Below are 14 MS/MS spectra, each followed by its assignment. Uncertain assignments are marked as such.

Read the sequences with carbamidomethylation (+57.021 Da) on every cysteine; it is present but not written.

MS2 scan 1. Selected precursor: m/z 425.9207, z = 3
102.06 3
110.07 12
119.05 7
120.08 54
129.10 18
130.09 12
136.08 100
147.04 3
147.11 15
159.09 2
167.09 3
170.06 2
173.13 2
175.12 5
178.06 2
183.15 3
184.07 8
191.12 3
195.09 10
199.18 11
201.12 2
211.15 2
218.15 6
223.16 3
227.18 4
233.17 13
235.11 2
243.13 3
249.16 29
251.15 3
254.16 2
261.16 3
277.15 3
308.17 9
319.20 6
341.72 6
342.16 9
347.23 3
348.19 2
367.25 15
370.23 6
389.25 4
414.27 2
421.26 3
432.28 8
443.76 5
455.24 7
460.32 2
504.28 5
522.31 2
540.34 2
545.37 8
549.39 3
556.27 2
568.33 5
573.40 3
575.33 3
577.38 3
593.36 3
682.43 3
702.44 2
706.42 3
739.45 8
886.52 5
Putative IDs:
#1 YLLFGHILTAK | almost certain
Fragment matches:
m/z 147.11: y1
m/z 218.15: y2
m/z 319.20: y3
m/z 432.28: y4
m/z 545.37: y5
m/z 682.43: y6
m/z 341.72: y6 2+
m/z 739.45: y7
m/z 370.23: y7 2+
m/z 886.52: y8
m/z 443.76: y8 2+
m/z 277.15: b2
m/z 129.10: y1-H2O
m/z 130.09: y1-NH3
m/z 201.12: y2-NH3
m/z 414.27: y4-H2O
m/z 249.16: a2
m/z 167.09: int(GH-CO)
m/z 195.09: int(GH)
m/z 199.18: int(LL-CO)
m/z 223.16: int(HI-CO)
m/z 227.18: int(LL)
m/z 233.17: int(LF-CO)
m/z 251.15: int(HI)
m/z 261.16: int(LF)
m/z 308.17: int(GHI)
m/z 342.16: int(FGH)
m/z 421.26: int(GHIL)
m/z 455.24: int(LFGH)
m/z 110.07: imm(H)
m/z 120.08: imm(F)
m/z 136.08: imm(Y)

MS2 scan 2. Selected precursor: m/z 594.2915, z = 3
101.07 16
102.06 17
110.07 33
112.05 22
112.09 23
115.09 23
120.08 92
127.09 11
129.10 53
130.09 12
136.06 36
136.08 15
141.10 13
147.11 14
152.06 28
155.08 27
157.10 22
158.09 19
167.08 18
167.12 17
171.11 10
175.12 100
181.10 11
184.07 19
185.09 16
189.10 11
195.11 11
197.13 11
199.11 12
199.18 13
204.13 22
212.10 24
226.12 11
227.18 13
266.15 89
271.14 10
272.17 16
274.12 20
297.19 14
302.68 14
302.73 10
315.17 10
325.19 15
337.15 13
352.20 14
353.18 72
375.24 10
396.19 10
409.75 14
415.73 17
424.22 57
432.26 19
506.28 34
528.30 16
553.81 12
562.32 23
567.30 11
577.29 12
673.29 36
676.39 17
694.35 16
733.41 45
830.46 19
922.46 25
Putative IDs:
#1 ILIT(+79.97)DDEAPGGIMVTR | highly likely
Fragment matches:
m/z 175.12: y1
m/z 375.24: y3
m/z 506.28: y4
m/z 676.39: y6
m/z 733.41: y7
m/z 830.46: y8
m/z 415.73: y8 2+
m/z 227.18: b2
m/z 158.09: y1-NH3
m/z 199.18: a2
m/z 102.06: imm(E)
m/z 112.09: imm(R-NH3)

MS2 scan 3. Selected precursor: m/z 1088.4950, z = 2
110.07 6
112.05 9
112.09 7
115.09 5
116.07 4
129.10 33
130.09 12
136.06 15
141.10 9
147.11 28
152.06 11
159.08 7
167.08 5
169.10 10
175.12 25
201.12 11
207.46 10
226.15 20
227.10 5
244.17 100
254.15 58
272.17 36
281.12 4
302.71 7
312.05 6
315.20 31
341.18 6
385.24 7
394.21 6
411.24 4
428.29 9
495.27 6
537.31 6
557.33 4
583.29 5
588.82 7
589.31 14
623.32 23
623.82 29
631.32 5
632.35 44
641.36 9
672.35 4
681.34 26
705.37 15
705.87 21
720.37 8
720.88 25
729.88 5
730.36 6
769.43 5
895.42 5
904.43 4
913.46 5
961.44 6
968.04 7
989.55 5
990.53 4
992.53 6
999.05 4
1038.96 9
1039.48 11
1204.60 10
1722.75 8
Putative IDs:
#1 ASILSADTDGPHS(+79.97)ASEEIAPK | about even
#2 ASILSADTDGPHSAS(+79.97)EEIAPK | less likely
Fragment matches, taking the likeliest candidate:
m/z 147.11: y1
m/z 244.17: y2
m/z 315.20: y3
m/z 428.29: y4
m/z 557.33: y5
m/z 159.08: b2
m/z 385.24: b4
m/z 129.10: y1-H2O
m/z 130.09: y1-NH3
m/z 226.15: y2-H2O
m/z 913.46: y9-H3PO4
m/z 1204.60: y12-H3PO4
m/z 254.15: b3-H2O
m/z 110.07: imm(H)

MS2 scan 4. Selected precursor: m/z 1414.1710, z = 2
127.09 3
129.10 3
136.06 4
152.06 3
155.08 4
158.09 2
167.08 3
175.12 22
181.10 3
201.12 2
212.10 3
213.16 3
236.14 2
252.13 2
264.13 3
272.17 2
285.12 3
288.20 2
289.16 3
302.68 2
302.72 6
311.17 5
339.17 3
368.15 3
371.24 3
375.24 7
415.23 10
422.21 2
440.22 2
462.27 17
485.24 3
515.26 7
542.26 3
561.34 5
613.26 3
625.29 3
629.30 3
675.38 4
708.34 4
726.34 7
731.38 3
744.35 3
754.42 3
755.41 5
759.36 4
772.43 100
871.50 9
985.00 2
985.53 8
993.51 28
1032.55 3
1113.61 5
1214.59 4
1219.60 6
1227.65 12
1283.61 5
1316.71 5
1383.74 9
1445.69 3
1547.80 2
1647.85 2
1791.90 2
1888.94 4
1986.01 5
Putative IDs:
#1 ISGTGSGTT(+79.97)PPGSTYGVNQNVPNVSSLR | about even
#2 ISGTGS(+79.97)GTTPPGSTYGVNQNVPNVSSLR | less likely
#3 ISGTGSGT(+79.97)TPPGSTYGVNQNVPNVSSLR | less likely
#4 ISGT(+79.97)GSGTTPPGSTYGVNQNVPNVSSLR | less likely
Fragment matches, taking the likeliest candidate:
m/z 175.12: y1
m/z 288.20: y2
m/z 375.24: y3
m/z 462.27: y4
m/z 561.34: y5
m/z 675.38: y6
m/z 772.43: y7
m/z 871.50: y8
m/z 1113.61: y10
m/z 1227.65: y11
m/z 1383.74: y13
m/z 1647.85: y15
m/z 1791.90: y17
m/z 1888.94: y18
m/z 1986.01: y19
m/z 993.51: y19 2+
m/z 201.12: b2
m/z 158.09: y1-NH3
m/z 754.42: y7-H2O
m/z 755.41: y7-NH3
m/z 985.00: y19-NH3 2+
m/z 485.24: b6-H2O
m/z 542.26: b7-H2O
m/z 744.35: b9-H3PO4
m/z 127.09: int(PG-CO)
m/z 155.08: int(PG)
m/z 212.10: int(PN)
m/z 252.13: int(PPG)
m/z 311.17: int(NVP)
m/z 339.17: int(PPGS)
m/z 440.22: int(PPGST)

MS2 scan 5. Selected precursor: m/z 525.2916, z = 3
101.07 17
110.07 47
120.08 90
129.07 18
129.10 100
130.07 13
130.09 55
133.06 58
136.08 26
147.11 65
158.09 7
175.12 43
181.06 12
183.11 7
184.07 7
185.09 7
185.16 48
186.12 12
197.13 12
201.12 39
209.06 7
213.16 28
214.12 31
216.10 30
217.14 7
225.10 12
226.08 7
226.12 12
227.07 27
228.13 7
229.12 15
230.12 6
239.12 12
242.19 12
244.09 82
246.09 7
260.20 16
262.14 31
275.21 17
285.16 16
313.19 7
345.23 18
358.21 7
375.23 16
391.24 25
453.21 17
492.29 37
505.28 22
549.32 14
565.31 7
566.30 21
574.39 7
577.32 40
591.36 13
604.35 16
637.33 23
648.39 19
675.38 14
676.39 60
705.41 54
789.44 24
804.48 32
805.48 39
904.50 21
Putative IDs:
#1 LVETTQLNAVNMLK | almost certain
Fragment matches:
m/z 147.11: y1
m/z 260.20: y2
m/z 391.24: y3
m/z 505.28: y4
m/z 604.35: y5
m/z 675.38: y6
m/z 789.44: y7
m/z 213.16: b2
m/z 129.10: y1-H2O
m/z 130.09: y1-NH3
m/z 242.19: y2-H2O
m/z 185.16: a2
m/z 101.07: imm(Q)

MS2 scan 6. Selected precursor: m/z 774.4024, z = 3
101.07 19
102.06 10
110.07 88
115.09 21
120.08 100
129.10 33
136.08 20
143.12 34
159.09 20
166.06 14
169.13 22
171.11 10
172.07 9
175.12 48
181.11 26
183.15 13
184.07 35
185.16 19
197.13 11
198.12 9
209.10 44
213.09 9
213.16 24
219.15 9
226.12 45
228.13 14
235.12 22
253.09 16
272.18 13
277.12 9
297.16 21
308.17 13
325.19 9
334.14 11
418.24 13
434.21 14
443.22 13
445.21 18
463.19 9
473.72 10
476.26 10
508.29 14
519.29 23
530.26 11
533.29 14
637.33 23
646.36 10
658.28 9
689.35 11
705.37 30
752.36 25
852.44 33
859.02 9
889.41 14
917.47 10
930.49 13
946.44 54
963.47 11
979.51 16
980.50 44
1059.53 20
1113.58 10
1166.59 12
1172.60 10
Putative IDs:
#1 GIPQAHVIEGFLLGHDEFVSR | highly likely
Fragment matches:
m/z 175.12: y1
m/z 508.29: y4
m/z 637.33: y5
m/z 752.36: y6
m/z 889.41: y7
m/z 445.21: y7 2+
m/z 946.44: y8
m/z 473.72: y8 2+
m/z 1059.53: y9
m/z 530.26: y9 2+
m/z 1172.60: y10
m/z 171.11: b2
m/z 143.12: a2
m/z 297.16: int(PQA)
m/z 308.17: int(AHV)
m/z 334.14: int(EGF)
m/z 434.21: int(PQAH)
m/z 533.29: int(PQAHV)
m/z 101.07: imm(Q)
m/z 102.06: imm(E)
m/z 110.07: imm(H)
m/z 120.08: imm(F)

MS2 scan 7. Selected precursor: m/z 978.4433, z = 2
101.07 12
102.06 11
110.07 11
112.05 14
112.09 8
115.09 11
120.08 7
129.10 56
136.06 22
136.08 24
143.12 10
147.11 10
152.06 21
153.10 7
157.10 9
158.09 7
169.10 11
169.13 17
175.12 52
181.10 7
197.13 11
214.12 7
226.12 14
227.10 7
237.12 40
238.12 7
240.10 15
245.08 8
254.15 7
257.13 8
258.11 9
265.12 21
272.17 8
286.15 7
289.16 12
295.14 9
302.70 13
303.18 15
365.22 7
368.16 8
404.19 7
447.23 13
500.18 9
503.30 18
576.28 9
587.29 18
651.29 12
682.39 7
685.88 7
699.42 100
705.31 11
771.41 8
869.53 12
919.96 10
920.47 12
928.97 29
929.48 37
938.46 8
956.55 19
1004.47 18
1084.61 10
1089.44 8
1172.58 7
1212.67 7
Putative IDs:
#1 S(+79.97)STMEQQQSGIPVSIQR | about even
#2 SST(+79.97)MEQQQSGIPVSIQR | less likely
#3 SS(+79.97)TMEQQQSGIPVSIQR | less likely
Fragment matches, taking the likeliest candidate:
m/z 175.12: y1
m/z 303.18: y2
m/z 503.30: y4
m/z 699.42: y6
m/z 869.53: y8
m/z 956.55: y9
m/z 1084.61: y10
m/z 1212.67: y11
m/z 158.09: y1-NH3
m/z 286.15: y2-NH3
m/z 682.39: y6-NH3
m/z 258.11: b3-H3PO4
m/z 101.07: imm(Q)
m/z 102.06: imm(E)
m/z 112.09: imm(R-NH3)

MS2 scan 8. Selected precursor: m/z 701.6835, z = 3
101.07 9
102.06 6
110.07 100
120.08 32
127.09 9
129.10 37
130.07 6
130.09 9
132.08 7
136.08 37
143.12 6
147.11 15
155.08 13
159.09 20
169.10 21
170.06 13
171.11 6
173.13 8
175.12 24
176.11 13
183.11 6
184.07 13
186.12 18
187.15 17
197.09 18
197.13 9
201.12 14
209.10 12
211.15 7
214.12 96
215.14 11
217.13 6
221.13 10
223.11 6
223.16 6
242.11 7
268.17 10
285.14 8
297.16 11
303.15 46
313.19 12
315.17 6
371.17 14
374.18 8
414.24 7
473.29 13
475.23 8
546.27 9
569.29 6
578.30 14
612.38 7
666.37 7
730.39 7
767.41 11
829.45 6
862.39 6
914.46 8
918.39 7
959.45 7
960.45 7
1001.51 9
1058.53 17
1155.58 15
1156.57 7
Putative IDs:
#1 VNVTLSYSDSHAVAIATAHF | highly likely
Fragment matches:
m/z 303.15: y2
m/z 374.18: y3
m/z 475.23: y4
m/z 546.27: y5
m/z 730.39: y7
m/z 829.45: y8
m/z 214.12: b2
m/z 313.19: b3
m/z 414.24: b4
m/z 285.14: y2-H2O
m/z 197.09: b2-NH3
m/z 186.12: a2
m/z 143.12: int(AV-CO)
m/z 171.11: int(AV)
m/z 173.13: int(VT-CO)
m/z 183.11: int(VT-H2O)
m/z 187.15: int(TL-CO)
m/z 197.13: int(TL-H2O)
m/z 201.12: int(VT)
m/z 209.10: int(HA)
m/z 215.14: int(TL)
m/z 297.16: int(NVT-H2O)
m/z 315.17: int(NVT)
m/z 110.07: imm(H)
m/z 120.08: imm(F)
m/z 136.08: imm(Y)

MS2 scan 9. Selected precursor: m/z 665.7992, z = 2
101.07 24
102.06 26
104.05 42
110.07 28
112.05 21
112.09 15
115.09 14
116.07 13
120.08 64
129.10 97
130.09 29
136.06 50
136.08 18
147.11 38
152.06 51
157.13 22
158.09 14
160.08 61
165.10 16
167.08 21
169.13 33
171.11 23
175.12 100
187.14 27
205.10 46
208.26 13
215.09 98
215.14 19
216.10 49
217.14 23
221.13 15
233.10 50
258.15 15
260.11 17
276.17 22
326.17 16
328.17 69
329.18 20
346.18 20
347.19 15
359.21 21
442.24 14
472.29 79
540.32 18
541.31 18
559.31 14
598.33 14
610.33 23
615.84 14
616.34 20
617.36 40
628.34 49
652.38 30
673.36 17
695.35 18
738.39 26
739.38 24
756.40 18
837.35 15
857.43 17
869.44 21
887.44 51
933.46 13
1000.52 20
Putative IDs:
#1 MTIMQSS(+79.97)PVTR | highly likely
#2 MTIMQS(+79.97)SPVTR | less likely
Fragment matches, taking the likeliest candidate:
m/z 175.12: y1
m/z 276.17: y2
m/z 472.29: y4
m/z 233.10: b2
m/z 346.18: b3
m/z 158.09: y1-NH3
m/z 541.31: y5-H3PO4
m/z 628.34: y6-H3PO4
m/z 756.40: y7-H3PO4
m/z 837.35: y7-NH3
m/z 887.44: y8-H3PO4
m/z 1000.52: y9-H3PO4
m/z 215.09: b2-H2O
m/z 328.17: b3-H2O
m/z 205.10: a2
m/z 101.07: imm(Q)
m/z 104.05: imm(M)
m/z 112.09: imm(R-NH3)

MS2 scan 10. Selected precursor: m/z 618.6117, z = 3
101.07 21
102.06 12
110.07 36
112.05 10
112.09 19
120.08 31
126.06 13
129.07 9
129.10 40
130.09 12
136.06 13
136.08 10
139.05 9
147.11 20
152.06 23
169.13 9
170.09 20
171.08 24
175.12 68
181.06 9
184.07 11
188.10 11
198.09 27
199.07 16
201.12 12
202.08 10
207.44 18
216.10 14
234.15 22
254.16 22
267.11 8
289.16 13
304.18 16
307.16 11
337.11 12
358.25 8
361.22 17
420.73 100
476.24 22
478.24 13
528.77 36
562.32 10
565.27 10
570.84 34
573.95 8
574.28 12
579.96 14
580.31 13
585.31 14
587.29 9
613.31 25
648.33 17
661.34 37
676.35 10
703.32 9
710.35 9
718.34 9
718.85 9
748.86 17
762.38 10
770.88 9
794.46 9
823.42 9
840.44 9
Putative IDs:
#1 QSS(+79.97)NTSLTDFNTFRR | less likely
#2 QSSNT(+79.97)SLTDFNTFRR | less likely
#3 QSSNTS(+79.97)LTDFNTFRR | less likely
Fragment matches, taking the likeliest candidate:
m/z 175.12: y1
m/z 840.44: y6
m/z 420.73: y6 2+
m/z 478.24: y7 2+
m/z 528.77: y8 2+
m/z 585.31: y9 2+
m/z 216.10: b2
m/z 676.35: y5-NH3
m/z 823.42: y6-NH3
m/z 770.88: y13-H3PO4 2+
m/z 198.09: b2-H2O
m/z 199.07: b2-NH3
m/z 101.07: a1
m/z 188.10: a2
m/z 112.09: imm(R-NH3)
m/z 120.08: imm(F)

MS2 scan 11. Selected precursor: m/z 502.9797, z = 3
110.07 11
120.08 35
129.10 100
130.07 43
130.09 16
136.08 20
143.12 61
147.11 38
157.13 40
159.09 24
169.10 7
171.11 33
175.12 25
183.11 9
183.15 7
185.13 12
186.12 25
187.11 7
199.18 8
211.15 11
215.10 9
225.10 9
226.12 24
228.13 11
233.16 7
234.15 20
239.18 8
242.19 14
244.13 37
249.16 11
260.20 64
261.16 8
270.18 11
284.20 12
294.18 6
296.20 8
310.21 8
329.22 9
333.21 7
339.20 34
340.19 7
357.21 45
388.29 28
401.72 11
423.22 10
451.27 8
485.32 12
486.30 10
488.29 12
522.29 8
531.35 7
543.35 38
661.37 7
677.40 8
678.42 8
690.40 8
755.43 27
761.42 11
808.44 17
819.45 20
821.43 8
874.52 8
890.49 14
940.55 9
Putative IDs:
#1 GLIGILGKPDPLVSK | almost certain
Fragment matches:
m/z 147.11: y1
m/z 234.15: y2
m/z 333.21: y3
m/z 543.35: y5
m/z 755.43: y7
m/z 940.55: y9
m/z 171.11: b2
m/z 284.20: b3
m/z 129.10: y1-H2O
m/z 130.09: y1-NH3
m/z 143.12: a2
m/z 310.21: int(PLV)
m/z 423.22: int(PDPL)
m/z 522.29: int(PDPLV)

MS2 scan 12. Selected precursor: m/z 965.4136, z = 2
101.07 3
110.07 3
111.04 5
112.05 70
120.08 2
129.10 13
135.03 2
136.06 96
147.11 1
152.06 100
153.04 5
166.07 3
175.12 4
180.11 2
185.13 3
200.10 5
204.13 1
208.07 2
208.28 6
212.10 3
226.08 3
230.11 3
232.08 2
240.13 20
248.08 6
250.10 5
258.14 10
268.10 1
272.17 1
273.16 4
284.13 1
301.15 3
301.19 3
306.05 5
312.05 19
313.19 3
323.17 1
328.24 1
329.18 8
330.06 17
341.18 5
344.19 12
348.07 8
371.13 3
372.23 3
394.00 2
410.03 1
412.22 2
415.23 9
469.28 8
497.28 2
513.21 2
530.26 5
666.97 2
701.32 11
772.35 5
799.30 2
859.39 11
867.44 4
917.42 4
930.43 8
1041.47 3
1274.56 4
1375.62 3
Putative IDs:
#1 GSLAQTSEQASAGNDAAS(+79.97)GK | almost certain
Fragment matches:
m/z 147.11: y1
m/z 204.13: y2
m/z 371.13: y3
m/z 513.21: y5
m/z 799.30: y8
m/z 258.14: b3
m/z 329.18: b4
m/z 129.10: y1-H2O
m/z 273.16: y3-H3PO4
m/z 344.19: y4-H3PO4
m/z 415.23: y5-H3PO4
m/z 530.26: y6-H3PO4
m/z 701.32: y8-H3PO4
m/z 772.35: y9-H3PO4
m/z 859.39: y10-H3PO4
m/z 930.43: y11-H3PO4
m/z 1274.56: y14-H3PO4
m/z 1375.62: y15-H3PO4
m/z 240.13: b3-H2O
m/z 301.19: a4
m/z 212.10: int(ASA-H2O)
m/z 230.11: int(ASA)
m/z 301.15: int(AQT)
m/z 313.19: int(LAQ)
m/z 101.07: imm(Q)

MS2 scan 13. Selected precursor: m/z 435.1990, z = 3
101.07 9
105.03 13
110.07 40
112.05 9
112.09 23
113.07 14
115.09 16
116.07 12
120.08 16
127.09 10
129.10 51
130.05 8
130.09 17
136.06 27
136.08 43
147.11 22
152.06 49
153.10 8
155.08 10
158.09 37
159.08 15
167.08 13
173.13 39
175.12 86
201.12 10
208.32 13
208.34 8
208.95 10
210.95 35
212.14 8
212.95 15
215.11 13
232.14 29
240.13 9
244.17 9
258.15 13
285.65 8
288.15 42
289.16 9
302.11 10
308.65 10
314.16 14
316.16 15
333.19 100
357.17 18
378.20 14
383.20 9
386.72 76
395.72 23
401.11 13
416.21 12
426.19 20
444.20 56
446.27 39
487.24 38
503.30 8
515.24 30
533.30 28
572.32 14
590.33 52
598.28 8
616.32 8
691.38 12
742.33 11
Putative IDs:
#1 RMS(+79.97)SATGSLTGR | more likely than not
#2 RMSS(+79.97)ATGSLTGR | less likely
Fragment matches, taking the likeliest candidate:
m/z 175.12: y1
m/z 232.14: y2
m/z 333.19: y3
m/z 446.27: y4
m/z 533.30: y5
m/z 590.33: y6
m/z 691.38: y7
m/z 288.15: b2
m/z 158.09: y1-NH3
m/z 215.11: y2-NH3
m/z 316.16: y3-NH3
m/z 258.15: y5-H2O 2+
m/z 572.32: y6-H2O
m/z 357.17: b3-H3PO4
m/z 444.20: b4-H3PO4
m/z 515.24: b5-H3PO4
m/z 308.65: b6-H3PO4 2+
m/z 159.08: int(SA)
m/z 173.13: int(SL-CO)
m/z 201.12: int(SL)
m/z 112.09: imm(R-NH3)

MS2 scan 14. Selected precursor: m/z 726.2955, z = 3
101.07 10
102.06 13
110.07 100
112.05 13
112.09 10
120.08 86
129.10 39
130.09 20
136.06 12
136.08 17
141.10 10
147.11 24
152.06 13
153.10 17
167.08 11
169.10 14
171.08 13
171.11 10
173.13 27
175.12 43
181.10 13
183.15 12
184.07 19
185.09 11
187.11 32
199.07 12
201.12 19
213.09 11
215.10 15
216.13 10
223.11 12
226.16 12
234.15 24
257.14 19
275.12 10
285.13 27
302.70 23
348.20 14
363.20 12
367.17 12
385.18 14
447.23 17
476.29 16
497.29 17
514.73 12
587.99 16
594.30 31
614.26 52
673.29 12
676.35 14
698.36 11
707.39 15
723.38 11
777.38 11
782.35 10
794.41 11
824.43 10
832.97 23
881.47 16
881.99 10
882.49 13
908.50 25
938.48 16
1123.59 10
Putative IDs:
#1 HFDVDPAS(+79.97)LS(+79.97)PESIHHTQ | about even
#2 HFDVDPASLS(+79.97)PES(+79.97)IHHTQ | less likely
#3 HFDVDPAS(+79.97)LSPES(+79.97)IHHTQ | less likely
Fragment matches, taking the likeliest candidate:
m/z 385.18: y3
m/z 285.13: b2
m/z 614.26: b5
m/z 782.35: b7
m/z 367.17: y3-H2O
m/z 257.14: a2
m/z 101.07: imm(Q)
m/z 102.06: imm(E)
m/z 110.07: imm(H)
m/z 120.08: imm(F)

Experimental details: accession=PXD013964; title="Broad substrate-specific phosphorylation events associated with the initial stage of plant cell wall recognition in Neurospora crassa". This sample is of Neurospora crassa origin. Proteins were proteolysed with trypsin. Instrument = Q Exactive.